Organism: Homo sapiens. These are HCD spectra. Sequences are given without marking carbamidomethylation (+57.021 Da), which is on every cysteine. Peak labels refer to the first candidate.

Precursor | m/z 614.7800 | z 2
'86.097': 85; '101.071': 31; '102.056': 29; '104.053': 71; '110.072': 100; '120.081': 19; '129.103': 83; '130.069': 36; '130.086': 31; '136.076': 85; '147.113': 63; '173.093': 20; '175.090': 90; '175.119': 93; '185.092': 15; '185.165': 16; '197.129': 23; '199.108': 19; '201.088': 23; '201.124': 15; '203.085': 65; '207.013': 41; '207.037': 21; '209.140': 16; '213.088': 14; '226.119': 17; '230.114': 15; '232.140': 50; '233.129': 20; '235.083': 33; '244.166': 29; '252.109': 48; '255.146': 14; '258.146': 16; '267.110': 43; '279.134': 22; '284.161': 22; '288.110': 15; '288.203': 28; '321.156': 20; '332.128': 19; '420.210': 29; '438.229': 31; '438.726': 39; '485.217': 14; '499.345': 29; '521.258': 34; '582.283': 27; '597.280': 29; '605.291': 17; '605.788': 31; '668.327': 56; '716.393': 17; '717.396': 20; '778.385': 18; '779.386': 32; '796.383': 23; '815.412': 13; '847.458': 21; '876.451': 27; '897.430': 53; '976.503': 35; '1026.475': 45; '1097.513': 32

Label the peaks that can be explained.
175.090 → a2
129.103 → y1-H2O
104.053 → imm M
203.085 → b2
147.113 → y1
668.327 → y6
897.430 → y8
1026.475 → y9
521.258 → y5
1097.513 → y10
130.086 → y1-NH3
101.071 → imm Q
420.210 → y4
102.056 → imm E
796.383 → y7
120.081 → imm F
332.128 → b3
258.146 → y2-H2O

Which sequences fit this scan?
MAETQFTSGEK
Posterior probability: 99%

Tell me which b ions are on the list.
b2 and b3.

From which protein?
Caprin-1 (CAPRIN1, Q14444), residues 300 to 310.

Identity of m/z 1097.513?
That peak, m/z 1097.513, is y10: the last 10 residues (AETQFTSGEK), charge 1+.

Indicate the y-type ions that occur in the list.
y1, y4, y5, y6, y7, y8, y9 and y10.